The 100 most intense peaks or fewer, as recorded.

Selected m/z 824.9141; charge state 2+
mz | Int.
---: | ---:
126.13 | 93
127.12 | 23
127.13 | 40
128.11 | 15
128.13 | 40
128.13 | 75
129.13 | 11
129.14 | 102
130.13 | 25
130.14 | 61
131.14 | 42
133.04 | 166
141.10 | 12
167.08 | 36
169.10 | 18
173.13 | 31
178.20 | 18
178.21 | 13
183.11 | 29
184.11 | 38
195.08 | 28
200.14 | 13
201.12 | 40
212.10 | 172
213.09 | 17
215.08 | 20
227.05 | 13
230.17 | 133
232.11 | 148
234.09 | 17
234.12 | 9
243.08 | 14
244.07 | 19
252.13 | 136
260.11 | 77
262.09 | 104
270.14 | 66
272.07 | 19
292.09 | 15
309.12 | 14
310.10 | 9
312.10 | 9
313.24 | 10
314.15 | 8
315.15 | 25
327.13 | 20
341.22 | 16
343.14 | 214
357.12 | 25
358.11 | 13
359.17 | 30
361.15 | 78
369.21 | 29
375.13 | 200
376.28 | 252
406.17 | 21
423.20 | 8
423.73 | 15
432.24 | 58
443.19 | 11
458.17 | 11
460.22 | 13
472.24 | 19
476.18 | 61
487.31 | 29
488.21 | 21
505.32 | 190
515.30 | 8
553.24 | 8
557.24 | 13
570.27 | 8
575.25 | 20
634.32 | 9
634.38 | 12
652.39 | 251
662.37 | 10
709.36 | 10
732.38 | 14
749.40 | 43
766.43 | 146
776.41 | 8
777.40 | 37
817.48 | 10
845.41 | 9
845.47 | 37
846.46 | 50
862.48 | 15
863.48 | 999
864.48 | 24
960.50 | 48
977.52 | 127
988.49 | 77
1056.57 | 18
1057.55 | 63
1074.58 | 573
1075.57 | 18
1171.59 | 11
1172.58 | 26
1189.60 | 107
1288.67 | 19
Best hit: VTC(+57.02)VDPNPNFEK(+229.16) (confidence 0.99)
Molecular formula: C69[13C]4H114N17[15N]O23S
Calculated mass: 1647.8129 Da
Precursor mass error: +0.4 ppm
Explained intensity: 85%
Species: Mus musculus
Residues whose order the peaks leave open: V1-T2
Fragment annotation:
reporter ion 126.13
reporter ion 127.12
reporter ion 127.13
reporter ion 128.13
reporter ion 128.13
reporter ion 129.13
reporter ion 129.14
reporter ion 130.13
reporter ion 130.14
reporter ion 131.14
Imm-C(cam) 133.04
a2 173.13
b2-H2O 183.11
int. PN-CO 184.11
b2 201.12
int. PN 212.10
int. DP 213.09
cleaved tag 230.17
int. C(+57.02)V-CO 232.11
int. TC(+57.02)-CO 234.09
int. TC(+57.02)-H2O 244.07
int. C(+57.02)V 260.11
int. TC(+57.02) 262.09
int. DPN 327.13
b3-H2O 343.14
int. PNF 359.17
b3 361.15
int. C(+57.02)VD 375.13
y1 376.28
int. PNPN 423.20
b4 460.22
int. TC(+57.02)VD 476.18
y2-H2O 487.31
int. PNFE 488.21
y2 505.32
b5-H2O 557.24
int. PNPNF 570.27
b5 575.25
y3-H2O 634.38
y3 652.39
y4-NH3 749.40
y4 766.43
y5-H2O 845.47
y5-NH3 846.46
y5 863.48
y5+i 864.48
y6-NH3 960.50
y6 977.52
y7-H2O 1056.57
y7-NH3 1057.55
y7 1074.58
y7+i 1075.57
y8-H2O 1171.59
y8-NH3 1172.58
y8 1189.60
y9 1288.67

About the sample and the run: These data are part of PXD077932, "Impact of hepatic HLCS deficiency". Source species: Mus musculus. Sample conditions: run type: fraction series; material: liver; genotype: Hlcs floxed; time: 24 h fasted; tmt mix: eGFP-injected control and iCre-injected Hlcs liver knockout; fraction: 24. Digested with trypsin. The fragmentation method was HCD, and the measurements were made on Orbitrap Fusion Lumos.